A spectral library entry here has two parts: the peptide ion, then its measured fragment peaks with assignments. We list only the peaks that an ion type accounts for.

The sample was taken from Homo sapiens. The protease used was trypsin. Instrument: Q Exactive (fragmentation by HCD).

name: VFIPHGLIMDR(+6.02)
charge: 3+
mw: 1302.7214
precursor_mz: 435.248
productMz: [110.072, 120.081, 181.139, 195.089, 207.123, 211.143, 219.150, 233.165, 235.120, 247.145, 261.161, 296.164, 405.224, 410.182, 424.232, 427.208, 463.751, 472.758, 529.297, 540.291, 602.837, 653.371, 710.397, 847.466, 944.510]
int: [29, 100, 22, 3, 5, 3, 25, 31, 25, 9, 5, 3, 3, 3, 54, 3, 17, 34, 4, 5, 3, 6, 54, 11, 25]
annotation: ["immonium H", "immonium F", "y1", "internal HG", "internal PH-CO", "internal IP", "a2", "internal FI-CO", "internal PH", "b2", "internal FI", "y2", "internal IPHG", "y3-NH3", "y7²⁺", "y3", "y8-H2O²⁺", "y8²⁺", "y9²⁺", "y4", "y10²⁺", "y5", "y6", "y7", "y8"]
Certainty: 0.99

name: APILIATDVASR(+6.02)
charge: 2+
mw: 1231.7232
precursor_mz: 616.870
productMz: [141.103, 155.082, 169.098, 173.093, 181.140, 183.150, 199.181, 211.145, 227.176, 254.188, 264.172, 268.170, 282.182, 298.213, 324.229, 339.209, 367.272, 387.186, 395.267, 437.315, 438.277, 480.356, 508.350, 553.306, 579.388, 581.349, 654.353, 707.374, 725.390, 820.464, 838.475, 951.560, 1064.644]
int: [30, 3, 64, 2, 9, 30, 10, 28, 8, 5, 6, 3, 49, 2, 25, 6, 17, 2, 41, 6, 27, 8, 7, 11, 2, 5, 31, 4, 100, 3, 94, 76, 25]
annotation: ["a2", "internal AT-H2O", "b2", "internal AT", "y1", "internal PI-CO", "internal IL-CO", "internal PI", "internal IL", "a3", "b3-H2O", "y2", "b3", "internal LIA", "internal PIL", "y3", "a4", "internal ATDV", "b4", "internal PILI", "y4", "a5", "b5", "y5", "b6", "y11²⁺", "y6", "y7-H2O", "y7", "y8-H2O", "y8", "y9", "y10"]
Certainty: 0.99

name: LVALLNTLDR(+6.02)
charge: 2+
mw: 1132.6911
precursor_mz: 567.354
productMz: [143.118, 157.134, 171.113, 181.139, 185.129, 185.165, 199.181, 213.160, 216.098, 227.176, 284.197, 296.165, 298.213, 369.286, 397.281, 409.249, 510.300, 607.313, 624.342, 720.397, 737.425, 850.511, 903.528, 904.527, 921.548, 1020.612]
int: [5, 15, 6, 28, 11, 81, 6, 53, 2, 4, 33, 3, 5, 4, 4, 3, 7, 5, 33, 4, 46, 25, 2, 5, 100, 7]
annotation: ["internal VA-CO", "internal AL-CO", "internal VA", "y1", "internal AL", "a2", "internal LL-CO", "b2", "internal NT", "internal LL", "b3", "y2", "internal ALL", "a4", "b4", "y3", "y4", "y5-NH3", "y5", "y6-NH3", "y6", "y7", "y8-H2O", "y8-NH3", "y8", "y9"]
Certainty: 0.99

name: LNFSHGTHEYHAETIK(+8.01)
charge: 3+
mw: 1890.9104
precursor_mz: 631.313
productMz: [110.072, 120.081, 137.117, 155.128, 200.140, 211.108, 225.099, 228.135, 234.124, 262.119, 268.212, 353.703, 369.259, 375.203, 435.237, 447.716, 498.305, 512.236, 555.602, 568.291, 569.341, 593.617, 625.639, 647.322, 662.297, 706.401, 706.848, 715.851, 750.365, 759.367, 762.335, 803.857, 812.863, 813.362, 823.894, 824.397, 832.902, 869.466, 881.415, 889.923, 998.509, 1135.563, 1293.635]
int: [77, 22, 44, 73, 18, 35, 15, 100, 16, 11, 17, 15, 22, 10, 13, 9, 12, 14, 15, 8, 32, 26, 19, 31, 13, 30, 8, 47, 8, 51, 16, 23, 11, 13, 11, 13, 51, 25, 14, 42, 17, 11, 19]
annotation: ["immonium H", "immonium F", "y1-H2O", "y1", "a2", "b2-NH3", "internal SH", "b2", "internal NF-CO", "internal NF", "y2", "y6²⁺", "y3", "b3", "y7²⁺", "b8²⁺", "y4", "b9²⁺", "y14³⁺", "y9²⁺", "y5", "y15³⁺", "p-NH3³⁺", "y11²⁺", "b11²⁺", "y6", "y12-H2O²⁺", "y12²⁺", "y13-H2O²⁺", "y13²⁺", "b13²⁺", "b14-H2O²⁺", "b14²⁺", "b14²⁺ M+1", "y14-H2O²⁺", "y14-NH3²⁺", "y14²⁺", "y7", "y15-NH3²⁺", "y15²⁺", "y8", "y9", "y11"]
Certainty: 0.99

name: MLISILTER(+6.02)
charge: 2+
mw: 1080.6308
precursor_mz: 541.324
productMz: [104.053, 164.113, 173.131, 181.139, 199.181, 201.124, 217.137, 227.176, 231.098, 245.132, 293.157, 296.197, 310.183, 314.208, 358.217, 394.205, 411.230, 427.239, 445.249, 506.304, 507.285, 524.314, 637.398, 706.423, 724.430, 819.505, 837.515, 950.598]
int: [22, 1, 4, 14, 7, 7, 100, 3, 1, 55, 2, 5, 2, 4, 3, 3, 12, 5, 2, 1, 2, 23, 19, 3, 87, 3, 74, 12]
annotation: ["immonium M", "y1-NH3", "internal IS-CO", "y1", "internal LI-CO", "internal IS", "a2", "internal LI", "internal TE", "b2", "y2-NH3", "internal LIS-H2O", "y2", "internal LIS", "b3", "y3-NH3", "y3", "b4-H2O", "b4", "y4-H2O", "y4-NH3", "y4", "y5", "y6-H2O", "y6", "y7-H2O", "y7", "y8"]
Certainty: 0.99

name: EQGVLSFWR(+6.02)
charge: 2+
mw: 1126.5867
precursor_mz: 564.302
productMz: [101.072, 102.056, 120.081, 129.103, 157.098, 159.092, 164.113, 181.140, 201.124, 207.113, 235.110, 240.099, 241.081, 258.109, 297.120, 315.131, 350.189, 367.219, 396.190, 490.776, 497.262, 514.289, 584.295, 601.321, 696.393, 697.379, 714.405, 813.473, 852.484, 853.468, 870.496, 981.523]
int: [3, 16, 35, 34, 3, 13, 3, 22, 6, 3, 2, 39, 6, 8, 39, 6, 16, 10, 12, 5, 4, 16, 3, 69, 5, 5, 100, 11, 3, 3, 71, 5]
annotation: ["immonium Q", "a1", "immonium F", "internal GV-CO", "internal GV", "immonium W", "y1-NH3", "y1", "internal LS", "internal SF-CO", "internal SF", "b2-H2O", "b2-NH3", "b2", "b3-H2O", "b3", "y2-NH3", "y2", "b4-H2O", "y8-H2O²⁺", "y3-NH3", "y3", "y4-NH3", "y4", "y5-H2O", "y5-NH3", "y5", "y6", "y7-H2O", "y7-NH3", "y7", "y8-NH3"]
Certainty: 0.99